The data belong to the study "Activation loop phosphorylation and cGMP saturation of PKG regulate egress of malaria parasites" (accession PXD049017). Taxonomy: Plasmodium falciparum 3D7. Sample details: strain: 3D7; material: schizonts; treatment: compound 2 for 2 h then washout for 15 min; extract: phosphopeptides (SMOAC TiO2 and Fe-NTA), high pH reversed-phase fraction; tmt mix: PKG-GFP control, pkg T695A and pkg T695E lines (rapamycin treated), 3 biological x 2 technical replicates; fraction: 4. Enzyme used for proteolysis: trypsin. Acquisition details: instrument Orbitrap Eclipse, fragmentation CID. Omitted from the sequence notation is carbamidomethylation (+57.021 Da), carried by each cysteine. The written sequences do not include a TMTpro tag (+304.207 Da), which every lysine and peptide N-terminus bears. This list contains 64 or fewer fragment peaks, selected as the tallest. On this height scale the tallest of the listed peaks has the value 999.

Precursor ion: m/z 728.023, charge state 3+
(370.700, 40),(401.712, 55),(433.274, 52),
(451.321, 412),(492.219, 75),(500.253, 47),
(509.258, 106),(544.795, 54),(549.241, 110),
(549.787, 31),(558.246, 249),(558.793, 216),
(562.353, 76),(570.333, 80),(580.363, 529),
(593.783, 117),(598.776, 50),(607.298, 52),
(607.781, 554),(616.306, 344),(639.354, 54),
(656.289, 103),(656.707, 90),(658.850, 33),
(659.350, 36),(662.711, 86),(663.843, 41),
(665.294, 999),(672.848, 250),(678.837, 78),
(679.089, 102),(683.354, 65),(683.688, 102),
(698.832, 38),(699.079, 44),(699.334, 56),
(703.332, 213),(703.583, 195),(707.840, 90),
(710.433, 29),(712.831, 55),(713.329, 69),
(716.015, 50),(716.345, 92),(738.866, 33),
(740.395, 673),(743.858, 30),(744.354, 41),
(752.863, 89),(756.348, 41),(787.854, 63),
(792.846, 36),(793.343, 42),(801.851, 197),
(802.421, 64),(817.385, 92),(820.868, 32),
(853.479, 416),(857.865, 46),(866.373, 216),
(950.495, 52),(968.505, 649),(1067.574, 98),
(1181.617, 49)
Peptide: QHS(+79.97)YTNVDLCEK (confident)
PTMs: phosphorylation on S3
Elemental formula: C78[13C]14H147N20[15N]4O32PS
Bonds covered: 9 of 11
Protein match: Uncharacterized protein (PF3D7_0406000, Q8I1W8)
Species: Plasmodium falciparum
Observed mass: 2181.047 Da
Annotated peaks: 370.700 -> y(3)++, 401.712 -> b(4)-H3PO4++, 433.274 -> b(1)+, 451.321 -> y(1)+, 492.219 -> b(5)-H2O++, 509.258 -> b(6)-H3PO4++, 549.241 -> b(6)-H2O++, 558.246 -> b(6)++, 558.793 -> b(7)-H3PO4++, 562.353 -> y(2)-H2O+, 570.333 -> b(2)+, 580.363 -> y(2)+, 598.776 -> b(7)-H2O++, 607.781 -> b(7)++, 616.306 -> b(8)-H3PO4++, 639.354 -> b(3)-H3PO4+, 656.289 -> b(8)-H2O++, 665.294 -> b(8)++, 672.848 -> b(9)-H3PO4++, 712.831 -> b(9)-H2O++, 713.329 -> b(9)-NH3++, 740.395 -> y(3)+, 752.863 -> b(10)-H3PO4++, 792.846 -> b(10)-H2O++, 793.343 -> b(10)-NH3++, 801.851 -> b(10)++, 802.421 -> b(4)-H3PO4+, 817.385 -> b(11)-H3PO4++, 853.479 -> y(4)+, 857.865 -> b(11)-NH3++, 866.373 -> b(11)++, 950.495 -> y(5)-H2O+, 968.505 -> y(5)+, 1067.574 -> y(6)+, 1181.617 -> y(7)+